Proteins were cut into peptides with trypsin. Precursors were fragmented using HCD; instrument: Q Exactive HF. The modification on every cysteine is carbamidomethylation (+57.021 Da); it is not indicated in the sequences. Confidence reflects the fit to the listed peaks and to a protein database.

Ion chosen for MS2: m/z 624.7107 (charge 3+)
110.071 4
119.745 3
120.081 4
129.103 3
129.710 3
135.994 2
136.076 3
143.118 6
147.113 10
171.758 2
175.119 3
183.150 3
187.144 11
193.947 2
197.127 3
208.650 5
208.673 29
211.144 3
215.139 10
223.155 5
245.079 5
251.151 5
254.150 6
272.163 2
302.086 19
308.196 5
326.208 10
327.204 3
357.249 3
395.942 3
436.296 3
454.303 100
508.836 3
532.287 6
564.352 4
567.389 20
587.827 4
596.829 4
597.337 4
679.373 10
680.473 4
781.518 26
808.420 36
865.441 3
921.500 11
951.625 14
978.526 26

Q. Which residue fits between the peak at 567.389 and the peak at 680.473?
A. gap=113.084; residue=leucine or isoleucine (L/I); residue mass=113.084

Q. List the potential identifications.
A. HLLSLDELGITLIPPIK
Match confidence: 99%
Not ruled out: none in contention

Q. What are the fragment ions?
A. 110.071 is imm(H) | 129.103 is y1-18 | 147.113 is y1 | 183.150 is int(IP-28) | 187.144 is int(IT-28) | 197.127 is int(IT-18) | 211.144 is int(IP) | 215.139 is int(IT) | 223.155 is a2 | 245.079 is int(DE) | 251.151 is b2 | 254.150 is int(GIT-18) | 272.163 is int(GIT) | 308.196 is int(IPP) | 357.249 is y3 | 454.303 is y4 | 564.352 is b5 | 567.389 is y5 | 587.827 is b11-18^2 | 596.829 is b11^2 | 679.373 is b6 | 680.473 is y6 | 781.518 is y7 | 808.420 is b7 | 921.500 is b8 | 951.625 is y9 | 978.526 is b9

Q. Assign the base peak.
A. Peak at m/z 454.303, assigned y4: the last 4 residues (PPIK), charge 1+.

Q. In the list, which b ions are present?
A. b2, b5, b6, b7, b8, b9 and b11.